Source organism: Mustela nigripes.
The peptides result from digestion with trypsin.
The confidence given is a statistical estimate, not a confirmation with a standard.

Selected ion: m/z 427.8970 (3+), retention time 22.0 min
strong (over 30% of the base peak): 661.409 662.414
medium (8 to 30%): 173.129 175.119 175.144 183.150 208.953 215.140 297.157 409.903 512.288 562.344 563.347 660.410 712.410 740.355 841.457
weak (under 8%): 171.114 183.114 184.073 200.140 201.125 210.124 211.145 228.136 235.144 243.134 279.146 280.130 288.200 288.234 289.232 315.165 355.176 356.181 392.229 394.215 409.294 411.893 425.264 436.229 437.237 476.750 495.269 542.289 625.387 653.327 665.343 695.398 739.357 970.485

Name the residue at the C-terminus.
It is arginine (R).

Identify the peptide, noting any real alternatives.
TPLEESISHLR, confident

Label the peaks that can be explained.
* 175.119 = y(1)
* 288.200 = y(2)
* 425.264 = y(3)
* 512.288 = y(4)
* 625.387 = y(5)
* 712.410 = y(6)
* 841.457 = y(7)
* 970.485 = y(8)
* 542.289 = y(9)²⁺
* 394.215 = y(10)³⁺
* 495.269 = y(4)-NH3
* 476.750 = y(8)-H2O²⁺
* 171.114 = a(2)